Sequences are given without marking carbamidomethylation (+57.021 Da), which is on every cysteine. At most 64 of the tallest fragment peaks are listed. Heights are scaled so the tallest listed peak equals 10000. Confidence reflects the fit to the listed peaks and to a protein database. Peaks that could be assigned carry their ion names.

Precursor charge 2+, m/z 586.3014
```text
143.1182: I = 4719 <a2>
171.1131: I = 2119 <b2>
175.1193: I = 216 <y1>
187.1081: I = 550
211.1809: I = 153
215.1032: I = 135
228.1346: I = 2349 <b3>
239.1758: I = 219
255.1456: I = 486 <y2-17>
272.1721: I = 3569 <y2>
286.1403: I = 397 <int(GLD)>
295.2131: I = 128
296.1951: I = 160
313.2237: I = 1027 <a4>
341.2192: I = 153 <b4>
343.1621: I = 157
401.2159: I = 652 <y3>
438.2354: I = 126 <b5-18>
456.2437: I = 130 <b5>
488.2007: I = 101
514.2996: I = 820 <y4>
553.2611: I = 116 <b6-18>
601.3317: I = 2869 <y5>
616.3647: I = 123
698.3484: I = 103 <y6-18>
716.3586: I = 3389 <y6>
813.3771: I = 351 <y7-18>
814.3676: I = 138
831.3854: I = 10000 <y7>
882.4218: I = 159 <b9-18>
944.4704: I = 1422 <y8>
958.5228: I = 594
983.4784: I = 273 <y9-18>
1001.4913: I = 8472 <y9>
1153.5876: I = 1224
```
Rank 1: GLGLDDSLEPR, probability 99%
Modifications: none
Formula: C49H82N14O19
Theoretical neutral mass: 1170.5881 Da
Mass error: +0.2 ppm
Explained intensity: 92%
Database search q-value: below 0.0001

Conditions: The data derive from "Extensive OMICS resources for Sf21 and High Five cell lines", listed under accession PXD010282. Organisms in this study: Spodoptera frugiperda and Trichoplusia ni. Conditions of this sample: strain: High Five; material: cells; extract: tryptic peptides, high pH reversed-phase prefractionated; method: MaxQuant Andromeda peak list, HCD FTMS. The proteins were cleaved with trypsin. The peak lists were processed by MaxQuant, which moves fragments of known charge to their 1+ m/z.